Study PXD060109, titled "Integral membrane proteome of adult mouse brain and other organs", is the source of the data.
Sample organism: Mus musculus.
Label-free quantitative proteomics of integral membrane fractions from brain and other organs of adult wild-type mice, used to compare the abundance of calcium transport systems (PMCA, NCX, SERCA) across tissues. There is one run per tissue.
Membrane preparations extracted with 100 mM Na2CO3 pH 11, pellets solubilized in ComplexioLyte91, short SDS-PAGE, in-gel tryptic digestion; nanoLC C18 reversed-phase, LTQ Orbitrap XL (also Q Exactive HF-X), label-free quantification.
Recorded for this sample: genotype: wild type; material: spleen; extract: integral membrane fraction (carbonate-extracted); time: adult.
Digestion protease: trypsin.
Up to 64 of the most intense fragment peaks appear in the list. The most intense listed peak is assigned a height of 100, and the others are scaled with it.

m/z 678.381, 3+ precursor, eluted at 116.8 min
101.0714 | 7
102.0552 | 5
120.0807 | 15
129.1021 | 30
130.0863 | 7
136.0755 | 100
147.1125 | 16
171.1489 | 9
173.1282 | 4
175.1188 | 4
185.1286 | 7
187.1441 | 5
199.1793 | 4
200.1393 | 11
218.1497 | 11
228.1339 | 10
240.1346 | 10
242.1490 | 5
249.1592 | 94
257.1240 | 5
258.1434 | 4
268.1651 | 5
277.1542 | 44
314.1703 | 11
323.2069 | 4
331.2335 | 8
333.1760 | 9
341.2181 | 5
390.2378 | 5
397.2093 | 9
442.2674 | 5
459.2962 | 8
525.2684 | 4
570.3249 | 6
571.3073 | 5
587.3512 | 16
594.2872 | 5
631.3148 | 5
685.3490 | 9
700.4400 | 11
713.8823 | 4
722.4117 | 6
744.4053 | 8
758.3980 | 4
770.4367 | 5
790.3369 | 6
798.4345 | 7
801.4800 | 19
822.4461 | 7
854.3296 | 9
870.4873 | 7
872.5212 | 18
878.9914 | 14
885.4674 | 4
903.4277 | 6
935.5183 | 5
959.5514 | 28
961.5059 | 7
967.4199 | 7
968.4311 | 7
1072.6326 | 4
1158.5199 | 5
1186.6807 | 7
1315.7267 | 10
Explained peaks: y(1) +K (147.1125); y(2) +A (218.1497); y(3) +L (331.2335); y(4) +Q (459.2962); y(5) +Q (587.3512); y(6) +L (700.4400); y(7) +T (801.4800); y(8) +A (872.5212); y(9) +S (959.5514); y(10) +L (1072.6326); y(11) +N (1186.6807); y(12) +E (1315.7267); y(13) 2+ +K (722.4117); y(15) 2+ +AE (822.4461); y(16) 2+ +L (878.9914); b(2) +YL (277.1542); b(3) +L (390.2378); b(8) (961.5059); y(1)-H2O (129.1021); y(1)-NH3 (130.0863); y(2)-H2O (200.1393); y(4)-NH3 (442.2674); y(5)-NH3 (570.3249); y(16)-NH3 2+ (870.4873); a(2) (249.1592); internal LA (185.1286); internal NL (228.1339); internal EK-H2O (240.1346); internal LQ (242.1490); internal QQ (257.1240); internal EK (258.1434); internal LAE (314.1703); imm Q (101.0714); imm E (102.0552); imm Y (136.0755)
Sequence: YLLAEKENLSATLQQLAK
Conf.: 0.99
Mods: none; Molecular formula: C91H153N23O29; Calculated monoisotopic mass: 2032.1205 Da; Intensity explained: 76%; Cleavages seen: 15 of 17; Source protein: C-type lectin domain family 1 member B (Clec1b, Q9JL99); Protein positions: 60-77; Protein's organism: Mus musculus; Residues whose order the peaks leave open: Y1-L2, A4-E5